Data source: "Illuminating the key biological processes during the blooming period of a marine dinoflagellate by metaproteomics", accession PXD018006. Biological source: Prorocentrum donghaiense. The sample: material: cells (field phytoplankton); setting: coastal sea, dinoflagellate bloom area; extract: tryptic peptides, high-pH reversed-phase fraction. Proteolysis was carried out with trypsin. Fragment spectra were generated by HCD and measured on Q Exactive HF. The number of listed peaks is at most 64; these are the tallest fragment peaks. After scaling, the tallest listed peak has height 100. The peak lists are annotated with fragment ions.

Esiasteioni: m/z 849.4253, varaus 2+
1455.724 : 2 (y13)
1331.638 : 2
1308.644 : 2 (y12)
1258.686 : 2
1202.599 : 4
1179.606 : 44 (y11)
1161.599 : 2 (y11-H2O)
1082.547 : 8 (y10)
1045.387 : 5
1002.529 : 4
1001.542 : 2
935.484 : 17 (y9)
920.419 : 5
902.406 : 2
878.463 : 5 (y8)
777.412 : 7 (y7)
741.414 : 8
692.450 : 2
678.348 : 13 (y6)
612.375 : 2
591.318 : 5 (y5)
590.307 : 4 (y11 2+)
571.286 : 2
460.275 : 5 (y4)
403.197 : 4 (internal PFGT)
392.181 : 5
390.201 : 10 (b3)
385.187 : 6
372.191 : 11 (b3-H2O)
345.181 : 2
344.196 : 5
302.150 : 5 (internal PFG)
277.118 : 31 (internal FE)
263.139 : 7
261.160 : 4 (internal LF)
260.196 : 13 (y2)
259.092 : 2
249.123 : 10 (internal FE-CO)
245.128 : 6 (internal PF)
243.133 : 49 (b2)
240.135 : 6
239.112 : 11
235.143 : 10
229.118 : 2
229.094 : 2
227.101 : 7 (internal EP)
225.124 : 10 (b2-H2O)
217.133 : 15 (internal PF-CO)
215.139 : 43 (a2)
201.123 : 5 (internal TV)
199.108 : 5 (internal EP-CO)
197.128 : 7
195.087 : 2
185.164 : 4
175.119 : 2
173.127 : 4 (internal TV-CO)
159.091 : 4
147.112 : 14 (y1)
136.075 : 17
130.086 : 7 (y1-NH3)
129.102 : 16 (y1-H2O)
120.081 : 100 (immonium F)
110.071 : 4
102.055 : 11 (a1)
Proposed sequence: ELFEPFGTVSMAEIK
Posterior probability: 0.99
Next best: none
Modified residues: none | Chemical formula: C78H120N16O24S | Theoretical neutral mass: 1696.8382 Da | Intensity explained: 78% | Cleavages seen: 12 of 14 | Source protein: RRM domain-containing protein (PCOR1329_LOCUS2930, A0ABN9PKU2) | Protein positions: 176-190 | Measured neutral mass: 1696.836 Da | Order not fixed by the main ion series: E1-L2, A12-E13